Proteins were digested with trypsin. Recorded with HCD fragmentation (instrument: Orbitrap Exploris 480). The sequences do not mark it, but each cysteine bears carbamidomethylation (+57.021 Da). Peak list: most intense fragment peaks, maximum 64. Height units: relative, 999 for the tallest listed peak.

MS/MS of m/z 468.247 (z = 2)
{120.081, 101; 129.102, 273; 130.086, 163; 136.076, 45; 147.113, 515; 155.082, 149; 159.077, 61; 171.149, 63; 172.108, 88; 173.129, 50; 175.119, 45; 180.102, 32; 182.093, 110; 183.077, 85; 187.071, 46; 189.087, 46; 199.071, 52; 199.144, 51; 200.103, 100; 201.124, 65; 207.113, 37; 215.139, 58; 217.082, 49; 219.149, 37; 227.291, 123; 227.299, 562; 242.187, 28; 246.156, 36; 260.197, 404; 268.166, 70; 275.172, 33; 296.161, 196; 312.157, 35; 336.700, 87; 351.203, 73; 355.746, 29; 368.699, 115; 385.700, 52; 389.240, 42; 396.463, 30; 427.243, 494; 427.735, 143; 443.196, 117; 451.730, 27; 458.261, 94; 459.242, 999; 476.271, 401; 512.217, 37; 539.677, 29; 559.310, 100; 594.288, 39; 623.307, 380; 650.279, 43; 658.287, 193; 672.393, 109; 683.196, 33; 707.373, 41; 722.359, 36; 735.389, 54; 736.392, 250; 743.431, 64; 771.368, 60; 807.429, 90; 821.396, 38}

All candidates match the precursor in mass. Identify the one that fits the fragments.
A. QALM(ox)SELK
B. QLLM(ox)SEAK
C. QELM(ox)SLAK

Best fit: A
Matched b and y ions stand at 10 for A, 2 for B and 2 for C.

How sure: confident
Peak identities:
- precursor-H2O(2+), 459.242
- y1, 147.113
- y2, 260.197
- y4, 476.271
- y5, 623.307
- y1-H2O, 129.102
- y6, 736.392
- b3-NH3, 296.161
- b6-H2O, 658.287
- y1-NH3, 130.086
- b4-NH3, 443.196
- y6(2+), 368.699
- b2-H2O, 182.093
- y6-CH4SO, 672.393
- y5-CH4SO, 559.310
- b2, 200.103
- y4-H2O, 458.261
- y7, 807.429
- a2, 172.108
- y6-CH4SO(2+), 336.700
- b2-NH3, 183.077
- y7-CH4SO, 743.431
- b7-H2O, 771.368
- internal-SE-H2O, 199.071
- internal-SE, 217.082
- internal-SE-CO, 189.087
- y3, 389.240
- y5(2+), 312.157
- y2-H2O, 242.187